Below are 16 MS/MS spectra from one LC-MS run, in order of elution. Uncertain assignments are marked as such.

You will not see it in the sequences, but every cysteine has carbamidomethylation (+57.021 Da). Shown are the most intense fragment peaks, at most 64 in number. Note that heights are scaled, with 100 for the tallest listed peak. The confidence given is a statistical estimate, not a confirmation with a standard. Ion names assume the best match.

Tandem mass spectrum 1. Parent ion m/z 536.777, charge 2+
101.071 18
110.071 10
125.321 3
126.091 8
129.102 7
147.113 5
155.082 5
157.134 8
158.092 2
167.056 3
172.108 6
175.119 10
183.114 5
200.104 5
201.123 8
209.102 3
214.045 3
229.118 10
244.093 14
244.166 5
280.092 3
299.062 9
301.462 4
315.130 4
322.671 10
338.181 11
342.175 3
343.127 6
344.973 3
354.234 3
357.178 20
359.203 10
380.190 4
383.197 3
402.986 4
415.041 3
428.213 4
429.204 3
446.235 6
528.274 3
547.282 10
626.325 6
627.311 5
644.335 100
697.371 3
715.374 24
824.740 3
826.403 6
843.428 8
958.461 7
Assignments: 175.12 (y1 +R); 359.20 (y3 +PS); 446.24 (y4 +S); 547.28 (y5 +T); 644.34 (y6 +P); 322.67 (y6²⁺); 715.37 (y7 +A); 843.43 (y8 +Q); 958.46 (y9 +D); 229.12 (b2 +LD); 357.18 (b3 +Q); 428.21 (b4 +A); 158.09 (y1-NH3); 342.18 (y3-NH3); 429.20 (y4-NH3); 627.31 (y6-NH3); 826.40 (y8-NH3); 201.12 (a2); 172.11 (internal QA-CO); 200.10 (internal QA); 244.09 (internal DQ); 315.13 (internal DQA); 101.07 (immonium Q)
Best match: LDQAPTSPSR via the M+1 peak
Estimated probability: 99%
PTMs: none
Formula: C44H74N14O17
Calculated monoisotopic mass: 1070.5356 Da
Neutral mass: 1071.539 Da (M+1 peak)

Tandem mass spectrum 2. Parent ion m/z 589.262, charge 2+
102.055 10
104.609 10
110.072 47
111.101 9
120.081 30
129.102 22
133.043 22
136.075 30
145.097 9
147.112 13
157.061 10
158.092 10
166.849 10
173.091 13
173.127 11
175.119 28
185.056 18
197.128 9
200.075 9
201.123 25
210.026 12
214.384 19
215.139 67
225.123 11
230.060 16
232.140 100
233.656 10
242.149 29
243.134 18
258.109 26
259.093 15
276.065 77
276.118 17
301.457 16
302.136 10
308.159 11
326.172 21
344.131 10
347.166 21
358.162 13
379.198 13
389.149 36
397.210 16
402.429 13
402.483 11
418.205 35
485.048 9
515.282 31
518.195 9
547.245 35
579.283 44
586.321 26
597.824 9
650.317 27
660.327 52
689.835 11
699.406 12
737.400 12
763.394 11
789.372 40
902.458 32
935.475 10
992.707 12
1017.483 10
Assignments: 175.12 (y1 +R); 232.14 (y2 +G); 347.17 (y3 +N[Deamidated]); 418.21 (y4 +A); 547.25 (y5 +E); 660.33 (y6 +L); 789.37 (y7 +E); 902.46 (y8 +L); 1017.48 (y9 +D); 276.07 (b2 +CD); 389.15 (b3 +L); 518.20 (b4 +E); 158.09 (y1-NH3); 133.04 (a1); 358.16 (internal DLE); 102.06 (immonium E)
Best match: CDLELEAN[Deamidated]GR
Estimated probability: 99%
PTMs: deamidation on N8
Formula: C46H76N14O20S
Calculated monoisotopic mass: 1176.5081 Da
From protein: Protein-glutamine gamma-glutamyltransferase 2 (TGM2, A0A0B8RZZ6)
Position in protein: 10-19
Protein's organism: Sus scrofa
Neutral mass: 1176.509 Da

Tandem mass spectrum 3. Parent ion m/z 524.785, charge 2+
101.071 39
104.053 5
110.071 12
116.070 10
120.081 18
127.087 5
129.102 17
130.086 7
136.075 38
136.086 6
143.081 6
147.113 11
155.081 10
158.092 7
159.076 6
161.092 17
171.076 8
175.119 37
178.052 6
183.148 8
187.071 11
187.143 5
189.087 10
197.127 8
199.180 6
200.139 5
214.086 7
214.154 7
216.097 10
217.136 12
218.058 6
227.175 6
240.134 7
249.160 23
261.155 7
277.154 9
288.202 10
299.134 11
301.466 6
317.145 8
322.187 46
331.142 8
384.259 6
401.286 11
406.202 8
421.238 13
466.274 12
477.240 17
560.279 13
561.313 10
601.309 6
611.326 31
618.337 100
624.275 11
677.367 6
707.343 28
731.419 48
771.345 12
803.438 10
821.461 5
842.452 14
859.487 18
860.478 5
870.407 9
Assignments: 175.12 (y1 +R); 288.20 (y2 +L); 401.29 (y3 +L); 561.31 (y4 +C); 618.34 (y5 +G); 731.42 (y6 +I); 859.49 (y7 +Q); 189.09 (b2 +TS); 317.15 (b3 +Q); 158.09 (y1-NH3); 384.26 (y3-NH3); 601.31 (y5-NH3); 842.45 (y7-NH3); 171.08 (b2-H2O); 299.13 (b3-H2O); 161.09 (a2); 331.14 (internal IGC); 101.07 (immonium Q)
Best match: TSQIGCLLR via the M+1 peak
Estimated probability: 99%
PTMs: only the fixed ones
Formula: C43H78N14O14S
Calculated monoisotopic mass: 1046.5543 Da
Neutral mass: 1047.555 Da (M+1 peak)

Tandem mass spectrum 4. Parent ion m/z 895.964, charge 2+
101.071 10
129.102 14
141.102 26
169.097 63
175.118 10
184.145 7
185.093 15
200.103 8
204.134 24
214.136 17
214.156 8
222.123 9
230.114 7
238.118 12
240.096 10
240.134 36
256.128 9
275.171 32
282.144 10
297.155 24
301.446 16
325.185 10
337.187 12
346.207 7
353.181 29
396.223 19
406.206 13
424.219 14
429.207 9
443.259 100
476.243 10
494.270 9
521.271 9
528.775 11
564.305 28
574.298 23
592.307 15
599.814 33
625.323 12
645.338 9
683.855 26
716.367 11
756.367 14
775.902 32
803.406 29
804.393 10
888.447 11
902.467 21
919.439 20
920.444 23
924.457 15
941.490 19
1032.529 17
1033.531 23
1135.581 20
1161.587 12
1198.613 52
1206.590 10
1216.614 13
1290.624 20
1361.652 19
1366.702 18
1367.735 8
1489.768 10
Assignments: 204.13 (y2 +GK); 275.17 (y3 +A); 346.21 (y4 +A); 443.26 (y5 +P); 574.30 (y6 +M); 645.34 (y7 +A); 716.37 (y8 +A); 803.41 (y9 +S); 902.47 (y10 +V); 1198.61 (y13 +PAQ); 599.81 (y13²⁺); 1366.70 (y15 +PA); 683.86 (y15²⁺); 775.90 (y17²⁺ +PS); 169.10 (b2 +AP); 240.13 (b3 +A); 337.19 (b4 +P); 424.22 (b5 +S); 521.27 (b6 +P); 592.31 (b7 +A); 888.45 (b10 +PAQ); 1216.61 (b14); 129.10 (y1-H2O); 222.12 (b3-H2O); 406.21 (b5-H2O); 141.10 (a2); 396.22 (a5); 185.09 (internal PS); 200.10 (internal AQ); 230.11 (internal SAA); 238.12 (internal APS-H2O); 256.13 (internal APS); 282.14 (internal PSP); 297.16 (internal PAQ); 353.18 (internal PAPS); 101.07 (immonium Q)
Best match: APAPSPAPAQVSAAMPAAGK via the M+1 peak
Estimated probability: 99%
PTMs: none
Formula: C78H128N22O24S
Calculated monoisotopic mass: 1788.9193 Da
Neutral mass: 1789.913 Da (M+1 peak)

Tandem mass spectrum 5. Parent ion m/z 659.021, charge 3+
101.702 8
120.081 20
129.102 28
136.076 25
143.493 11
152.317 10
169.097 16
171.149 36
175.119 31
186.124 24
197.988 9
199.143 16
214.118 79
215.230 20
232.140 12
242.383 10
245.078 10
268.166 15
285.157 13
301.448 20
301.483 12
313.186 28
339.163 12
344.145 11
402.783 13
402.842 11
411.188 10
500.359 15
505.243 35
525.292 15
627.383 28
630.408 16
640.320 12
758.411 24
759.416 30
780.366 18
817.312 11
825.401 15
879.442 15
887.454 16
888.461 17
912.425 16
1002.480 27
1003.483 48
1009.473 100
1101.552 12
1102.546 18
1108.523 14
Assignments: 175.12 (y1 +R); 525.29 (y4 +NVH); 640.32 (y5 +D); 825.40 (y7 +GQ); 912.43 (y8 +S); 1009.47 (y9 +P); 505.24 (y9²⁺); 888.46 (y17²⁺); 199.14 (b2 +VV); 313.19 (b3 +N); 879.44 (y17-H2O²⁺); 171.15 (a2); 285.16 (internal NVA)
Best match: VVNVANLGVVPSGQDNVHR via the M+1 peak
Estimated probability: 90%
PTMs: none
Formula: C84H140N28O27
Calculated monoisotopic mass: 1973.0443 Da
Neutral mass: 1974.041 Da (M+1 peak)

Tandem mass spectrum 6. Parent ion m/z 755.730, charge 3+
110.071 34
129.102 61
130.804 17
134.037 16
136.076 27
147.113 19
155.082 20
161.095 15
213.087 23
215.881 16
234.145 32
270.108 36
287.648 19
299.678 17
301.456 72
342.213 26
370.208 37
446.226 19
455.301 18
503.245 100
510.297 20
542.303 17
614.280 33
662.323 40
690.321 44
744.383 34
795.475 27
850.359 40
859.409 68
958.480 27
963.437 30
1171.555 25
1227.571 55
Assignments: 147.11 (y1 +K); 234.15 (y2 +S); 446.23 (y4 +PD); 503.25 (y5 +G); 744.38 (y7 +LQ); 859.41 (y8 +D); 958.48 (y9 +V); 1227.57 (y12 +GPD); 455.30 (b5); 795.48 (b9); 129.10 (y1-H2O); 614.28 (y6-NH3); 510.30 (b11-H2O²⁺); 155.08 (internal GP); 213.09 (internal PD); 270.11 (internal GPD); 342.21 (internal KGGV)
Best match: IKGGVPSVGLEGPDVDLQGPDSK via the M+1 peak
Estimated probability: 90%
PTMs: none
Formula: C98H162N26O35
Calculated monoisotopic mass: 2263.1696 Da
Neutral mass: 2264.168 Da (M+1 peak)

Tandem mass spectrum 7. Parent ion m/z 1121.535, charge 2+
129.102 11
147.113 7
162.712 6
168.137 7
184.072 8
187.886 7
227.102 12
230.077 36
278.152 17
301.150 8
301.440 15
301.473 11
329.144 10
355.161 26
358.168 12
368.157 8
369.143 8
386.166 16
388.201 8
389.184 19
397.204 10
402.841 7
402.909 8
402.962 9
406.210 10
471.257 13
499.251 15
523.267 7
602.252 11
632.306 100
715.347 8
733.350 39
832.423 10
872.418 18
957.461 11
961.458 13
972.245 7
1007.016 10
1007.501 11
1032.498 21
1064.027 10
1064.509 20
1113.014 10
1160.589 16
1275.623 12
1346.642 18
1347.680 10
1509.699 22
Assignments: 147.11 (y1 +K); 278.15 (y2 +M); 406.21 (y3 +Q); 632.31 (y5 +PE); 832.42 (y7 +VT); 961.46 (y8 +E); 1032.50 (y9 +A); 1160.59 (y10 +K); 1275.62 (y11 +D); 1346.64 (y12 +A); 872.42 (y15²⁺ +SFY); 957.46 (y17²⁺ +GL); 1007.02 (y18²⁺ +V); 1064.03 (y19²⁺ +N); 230.08 (b2 +N[Deamidated]N); 329.14 (b3 +V); 386.17 (b4 +G); 499.25 (b5 +L); 733.35 (b7 +SF); 1509.70 (b14); 129.10 (y1-H2O); 388.20 (y3-H2O); 389.18 (y3-NH3); 368.16 (b4-H2O); 369.14 (b4-NH3); 715.35 (b7-H2O); 301.15 (a3); 358.17 (a4); 471.26 (a5); 1113.01 (p-NH3²⁺); 227.10 (internal PE); 355.16 (internal PEQ)
Best match: N[Deamidated]NVGLSFYADKAEVTPEQMK
Estimated probability: 60%
Alternative assignments: NN[Deamidated]VGLSFYADKAEVTPEQMK, probability 35%
Neutral mass: 2241.055 Da

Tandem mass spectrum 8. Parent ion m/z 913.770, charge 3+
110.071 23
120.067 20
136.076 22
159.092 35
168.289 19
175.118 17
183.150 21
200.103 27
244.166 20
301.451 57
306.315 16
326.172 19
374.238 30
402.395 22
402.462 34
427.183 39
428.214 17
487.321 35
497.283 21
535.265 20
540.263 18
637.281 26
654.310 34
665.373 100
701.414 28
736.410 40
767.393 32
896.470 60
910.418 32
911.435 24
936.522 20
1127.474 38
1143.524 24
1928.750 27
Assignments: 175.12 (y1 +R); 497.28 (y4 +PPQ); 665.37 (y6 +PA); 736.41 (y7 +A); 936.52 (y9 +SL); 326.17 (internal PID); 110.07 (immonium H); 159.09 (immonium W)
Best match: QNTHFSTMEWPIDGGTSLAPAPPQR via the M+1 peak
Estimated probability: 80%
Alternative assignments: QN[Deamidated]THFSTMEWPIDGGTSLAPAPPQR, probability 5%
Neutral mass: 2738.288 Da (M+1 peak)

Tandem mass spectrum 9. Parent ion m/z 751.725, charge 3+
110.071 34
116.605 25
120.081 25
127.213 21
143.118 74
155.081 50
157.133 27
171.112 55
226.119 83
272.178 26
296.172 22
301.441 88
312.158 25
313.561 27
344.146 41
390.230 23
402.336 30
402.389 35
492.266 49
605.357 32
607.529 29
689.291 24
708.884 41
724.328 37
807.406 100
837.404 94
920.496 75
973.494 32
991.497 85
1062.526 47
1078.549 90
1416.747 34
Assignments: 492.27 (y4); 605.36 (y5 +L); 807.41 (y7 +SD); 920.50 (y8 +L); 1078.55 (y10 +SA); 1416.75 (y14); 708.88 (y14²⁺); 171.11 (b2 +AV); 724.33 (b7); 837.40 (b8 +L); 991.50 (b10 +PG); 1062.53 (b11 +A); 143.12 (a2); 155.08 (internal PG); 226.12 (internal PGA); 344.15 (internal LDD); 110.07 (immonium H)
Best match: AVGH[Oxidation]LDDLPGALSALSDLHAHK
Estimated probability: 35%
Neutral mass: 2252.153 Da

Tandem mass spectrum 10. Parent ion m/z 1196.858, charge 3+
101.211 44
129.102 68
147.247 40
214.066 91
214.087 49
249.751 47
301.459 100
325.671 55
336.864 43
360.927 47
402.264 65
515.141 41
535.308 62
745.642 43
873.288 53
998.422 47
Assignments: 535.31 (y4); 325.67 (y5²⁺ +D); 998.42 (y17²⁺)
Best match: KADYQVVDDEIEADLEENDASEDDIDDGFRR via the M+2 peak
Estimated probability: 60%
Neutral mass: 3587.552 Da (M+2 peak)

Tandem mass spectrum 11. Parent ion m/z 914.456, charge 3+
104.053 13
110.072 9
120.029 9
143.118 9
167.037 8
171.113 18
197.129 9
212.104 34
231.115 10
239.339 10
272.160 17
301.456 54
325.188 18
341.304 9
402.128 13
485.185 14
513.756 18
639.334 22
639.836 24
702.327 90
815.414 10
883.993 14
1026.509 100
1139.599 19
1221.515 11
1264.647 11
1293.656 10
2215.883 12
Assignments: 702.33 (y6); 815.41 (y7 +I); 1026.51 (y9 +PN); 513.76 (y9²⁺); 1139.60 (y10 +L); 171.11 (b2 +VA); 272.16 (b3 +T); 143.12 (a2); 197.13 (internal PV); 212.10 (internal PN); 231.12 (internal VM); 325.19 (internal LPN); 485.19 (internal PEEE); 104.05 (immonium M)
Best match: VATPVDWKN[Deamidated]GDSVMVLPNIPEEEAK via the M+2 peak
Estimated probability: 90%
PTMs: deamidation on N9
Formula: C121H191N29O41S
Calculated monoisotopic mass: 2738.3473 Da
Neutral mass: 2740.346 Da (M+2 peak)

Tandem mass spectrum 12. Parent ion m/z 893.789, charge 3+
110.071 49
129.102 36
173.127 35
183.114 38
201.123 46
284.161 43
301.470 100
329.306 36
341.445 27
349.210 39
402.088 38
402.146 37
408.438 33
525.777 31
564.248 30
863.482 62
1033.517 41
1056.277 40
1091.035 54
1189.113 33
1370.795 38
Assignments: 349.21 (y3 +TTK); 863.48 (y8); 1033.52 (y18²⁺); 1091.04 (y19²⁺ +D); 1189.11 (y21²⁺ +PV); 201.12 (b2 +IS); 129.10 (y1-H2O); 183.11 (b2-H2O); 284.16 (b3-H2O); 173.13 (a2)
Best match: ISTPVDTNNRDMMLNIINSSITTK via the M+1 peak
Estimated probability: 90%
PTMs: none
Formula: C111H192N32O40S2
Calculated monoisotopic mass: 2677.3415 Da
Neutral mass: 2678.345 Da (M+1 peak)

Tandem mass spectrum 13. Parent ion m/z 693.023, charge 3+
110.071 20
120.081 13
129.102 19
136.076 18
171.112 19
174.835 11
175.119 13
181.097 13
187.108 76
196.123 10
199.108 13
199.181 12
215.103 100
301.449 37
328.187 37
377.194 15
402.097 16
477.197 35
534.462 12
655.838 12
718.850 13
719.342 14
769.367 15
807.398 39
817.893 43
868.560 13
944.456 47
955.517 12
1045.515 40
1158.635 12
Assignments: 175.12 (y1 +R); 377.19 (y3 +AM); 807.40 (y7); 944.46 (y8 +H); 1045.52 (y9 +T); 718.85 (y12²⁺ +YDI); 769.37 (y13²⁺ +T); 817.89 (y14²⁺ +P); 215.10 (b2 +DV); 328.19 (b3 +I); 187.11 (a2); 171.11 (internal PT-CO); 181.10 (internal PT-H2O); 199.11 (internal PT); 477.20 (internal PTYD); 110.07 (immonium H); 136.08 (immonium Y)
Best match: DVILPTYDITHSTLEAMR via the M+2 peak
Estimated probability: 99%
PTMs: none
Formula: C91H147N23O30S
Calculated monoisotopic mass: 2074.0405 Da
Neutral mass: 2076.047 Da (M+2 peak)

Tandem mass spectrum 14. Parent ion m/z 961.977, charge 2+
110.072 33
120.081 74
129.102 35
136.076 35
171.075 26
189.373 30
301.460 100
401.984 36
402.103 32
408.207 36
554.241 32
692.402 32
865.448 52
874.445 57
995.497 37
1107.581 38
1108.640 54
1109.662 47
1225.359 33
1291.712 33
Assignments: 408.21 (y4); 865.45 (y9); 1107.58 (y11 +LE); 1291.71 (y13 +AL); 874.45 (y18²⁺); 129.10 (y1-H2O)
Best match: SSPSGSQALLEAMLAASSSK via the M+1 peak
Estimated probability: 90%
PTMs: none
Formula: C79H136N22O31S
Calculated monoisotopic mass: 1920.9463 Da
Neutral mass: 1921.939 Da (M+1 peak)

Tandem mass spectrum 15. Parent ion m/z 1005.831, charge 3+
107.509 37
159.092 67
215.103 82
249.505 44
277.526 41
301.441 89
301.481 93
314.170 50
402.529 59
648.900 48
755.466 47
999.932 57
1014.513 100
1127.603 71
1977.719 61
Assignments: 1014.51 (y10); 1127.60 (y11 +L); 215.10 (b2 +DV); 314.17 (b3 +V); 159.09 (immonium W)
Best match: DVVWPTETDVSLAENMVLPTETEAAPAK via the M+2 peak
Estimated probability: 60%
Neutral mass: 3014.471 Da (M+2 peak)

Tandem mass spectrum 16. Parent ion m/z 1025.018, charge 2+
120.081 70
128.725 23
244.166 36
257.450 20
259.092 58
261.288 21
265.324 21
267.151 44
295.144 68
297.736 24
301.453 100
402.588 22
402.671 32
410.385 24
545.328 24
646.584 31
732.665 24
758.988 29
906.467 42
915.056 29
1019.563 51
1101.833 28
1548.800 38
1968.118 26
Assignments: 906.47 (y7); 1019.56 (y8 +I); 1548.80 (y13); 259.09 (b2 +EE); 120.08 (immonium F)
Best match: EEIQPGDFIIIDQFIDR via the M+1 peak
Estimated probability: 75%
Neutral mass: 2048.021 Da (M+1 peak)

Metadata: The biological material was derived from Sus scrofa domesticus. The proteins were cleaved with trypsin. The measurements used Q Exactive HF as the mass spectrometer and HCD for fragmentation.